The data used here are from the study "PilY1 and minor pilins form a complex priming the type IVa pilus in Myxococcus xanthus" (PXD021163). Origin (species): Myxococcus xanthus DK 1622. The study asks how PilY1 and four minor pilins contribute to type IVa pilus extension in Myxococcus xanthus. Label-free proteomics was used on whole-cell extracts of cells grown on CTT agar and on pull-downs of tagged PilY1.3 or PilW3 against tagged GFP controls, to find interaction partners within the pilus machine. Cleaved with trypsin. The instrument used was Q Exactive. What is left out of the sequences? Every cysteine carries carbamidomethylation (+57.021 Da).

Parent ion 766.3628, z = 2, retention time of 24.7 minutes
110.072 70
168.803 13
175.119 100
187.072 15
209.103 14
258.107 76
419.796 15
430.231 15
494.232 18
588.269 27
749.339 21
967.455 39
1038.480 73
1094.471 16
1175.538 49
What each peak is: 175.119: y1, 967.455: y8, 1038.480: y9, 1175.538: y10, 588.269: y10++, 187.072: b2, 258.107: b3, 494.232: b5, 209.103: internal HA, 110.072: imm(H)
Assignment: DAAVHASTEQAFER (very likely)
Formula: C64H98N20O24; Calculated mass: 1530.7063 Da; Error: +3.1 ppm; Share of listed intensity explained: 86%; Bonds covered: 6 of 13; Precursor neutral mass: 1530.711 Da